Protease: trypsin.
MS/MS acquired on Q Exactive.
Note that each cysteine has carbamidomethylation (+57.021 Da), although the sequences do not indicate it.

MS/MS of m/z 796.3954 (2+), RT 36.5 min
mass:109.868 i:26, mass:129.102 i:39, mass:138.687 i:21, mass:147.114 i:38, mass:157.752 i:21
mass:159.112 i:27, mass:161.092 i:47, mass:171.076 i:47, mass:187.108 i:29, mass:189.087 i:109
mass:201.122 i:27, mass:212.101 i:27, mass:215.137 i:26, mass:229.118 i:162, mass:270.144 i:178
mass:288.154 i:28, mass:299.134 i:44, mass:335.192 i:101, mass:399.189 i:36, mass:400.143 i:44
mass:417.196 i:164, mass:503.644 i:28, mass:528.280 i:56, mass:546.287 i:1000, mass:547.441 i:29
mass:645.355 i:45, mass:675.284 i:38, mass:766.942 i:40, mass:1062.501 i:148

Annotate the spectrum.
y1 +K 147.114 | y3 +ST 335.192 | y5 +PN 546.287 | y6 +V 645.355 | y10 1062.501 | b2 +TS 189.087 | b3 +V 288.154 | b4 +E 417.196 | y1-H2O 129.102 | y5-H2O 528.280 | b2-H2O 171.076 | b3-H2O 270.144 | b4-H2O 399.189 | a2 161.092 | internal SV-CO 159.112 | internal SV 187.108 | internal IS 201.122 | internal PN 212.101 | internal VE 229.118 | internal PNS 299.134

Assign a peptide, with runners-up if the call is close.
TSVEISNDTVPNSTK [secure]

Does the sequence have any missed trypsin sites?
No.